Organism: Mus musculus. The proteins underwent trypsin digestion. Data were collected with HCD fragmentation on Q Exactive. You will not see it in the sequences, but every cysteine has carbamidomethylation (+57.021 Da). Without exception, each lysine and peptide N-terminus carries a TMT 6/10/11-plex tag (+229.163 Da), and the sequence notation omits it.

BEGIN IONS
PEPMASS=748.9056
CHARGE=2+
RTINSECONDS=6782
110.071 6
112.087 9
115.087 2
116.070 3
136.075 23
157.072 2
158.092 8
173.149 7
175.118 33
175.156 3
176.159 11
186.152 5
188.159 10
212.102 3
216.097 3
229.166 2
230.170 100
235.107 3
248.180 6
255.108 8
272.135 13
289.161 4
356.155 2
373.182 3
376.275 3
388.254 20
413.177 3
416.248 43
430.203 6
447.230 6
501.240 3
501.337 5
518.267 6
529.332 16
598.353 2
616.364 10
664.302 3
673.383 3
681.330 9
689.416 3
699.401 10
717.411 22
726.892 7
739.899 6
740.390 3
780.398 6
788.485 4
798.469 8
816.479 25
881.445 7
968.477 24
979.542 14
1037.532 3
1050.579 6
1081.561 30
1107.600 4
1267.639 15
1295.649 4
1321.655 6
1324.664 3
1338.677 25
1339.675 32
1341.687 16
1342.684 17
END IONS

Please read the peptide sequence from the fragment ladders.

Precursor (2+) at m/z 748.9056: neutral mass 1495.797 Da.

y ions: C-terminus first, starting mass water plus a proton (19.018):
y1 175.118: +156.100 = R
y2 289.161: +114.043 = N
y4 447.230: +158.069 = perhaps A + S, or G + T (order unknown)
y5 518.267: +71.037 = A
y6 681.330: +163.063 = Y
y7 780.398: +99.068 = V
y8 881.445: +101.047 = T
y9 968.477: +87.032 = S
y10 1081.561: +113.084 = L/I
Mass difference, last y ion to MH+: 415.24 = W with the terminal +229.16

b series, N-terminal residue first, counted from a proton (1.007):
b1 416.248: +415.241 = W with the terminal +229.16
b2 529.332: +113.084 = L/I
b3 616.364: +87.032 = S
b4 717.411: +101.047 = T
b5 816.479: +99.068 = V
b6 979.542: +163.063 = Y
b7 1050.579: +71.037 = A
b8 1107.600: +57.021 = G
Step from the last b ion to MH+ less water: 371.19 = a stretch of undetermined residues

b 1107.600 plus y 289.161 differs from the neutral mass plus two protons by 101.05 = T

Spectrum assigned to WLSTVYAGTNR (calc. 1495.799 Da). The mass differences alone cannot distinguish L from I.

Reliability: firm
Annotated peaks: immonium R-NH3 112.087, immonium Y 136.075, y1-NH3 158.092, y1 175.118, internal TN 216.097, cleaved tag 230.170, internal YA 235.107, y2-NH3 272.135, y2 289.161, y3-NH3 373.182, a1 388.254, b1 416.248, y4-NH3 430.203, y4 447.230, y5-NH3 501.240, a2 501.337, y5 518.267, b2 529.332, b3-H2O 598.353, b3 616.364, y6-NH3 664.302, y6 681.330, a4 689.416, b4-H2O 699.401, b4 717.411, prec-H2O++ 739.899, prec-NH3++ 740.390, y7 780.398, a5 788.485, b5-H2O 798.469, b5 816.479, y8 881.445, y9 968.477, b6 979.542, b7 1050.579, y10 1081.561, b8 1107.600